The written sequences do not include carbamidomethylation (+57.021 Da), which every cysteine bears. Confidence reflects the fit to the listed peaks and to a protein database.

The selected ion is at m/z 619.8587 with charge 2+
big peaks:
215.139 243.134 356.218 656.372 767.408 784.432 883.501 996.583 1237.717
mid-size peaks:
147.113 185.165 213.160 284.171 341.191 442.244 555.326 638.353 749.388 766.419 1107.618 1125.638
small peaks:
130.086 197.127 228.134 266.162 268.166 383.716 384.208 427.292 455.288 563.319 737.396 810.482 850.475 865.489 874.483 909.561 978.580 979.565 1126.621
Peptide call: LELVQTLTGHK, probability 99%
Formula: C55H95N15O17
Monoisotopic mass: 1237.7030 Da
Mass error: -0.2 ppm
Bond coverage: 10 of 10
Source protein: Probable cytosolic iron-sulfur protein assembly protein Ciao1 (LOC113504425, A0A7E5WPA0)
Organism: Trichoplusia ni
Observed mass: 1237.703 Da
Order taken from the database: none
Annotation: 130.086: y1-NH3, 147.113: y1, 185.165: LV-CO internal, 213.160: LV internal, 215.139: a2, 228.134: VQ internal, 243.134: b2, 266.162: y2-H2O, 284.171: y2, 341.191: y3, 356.218: b3, 383.716: y7-H2O^2+, 384.208: y7-NH3^2+, 427.292: a4, 442.244: y4, 455.288: b4, 555.326: y5, 563.319: y10^2+, 656.372: y6, 766.419: y7-H2O, 767.408: y7-NH3, 784.432: y7, 865.489: y8-H2O, 883.501: y8, 978.580: y9-H2O, 979.565: y9-NH3, 996.583: y9, 1107.618: y10-H2O, 1125.638: y10

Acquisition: Species listed for the study: Spodoptera frugiperda and Trichoplusia ni. Sample details: strain: High Five; material: cells; extract: tryptic peptides, high pH reversed-phase prefractionated; method: MaxQuant Andromeda peak list, HCD FTMS. enzyme=trypsin. Peaks come from MaxQuant's processed lists, in which most multiply charged fragments are given as 1+.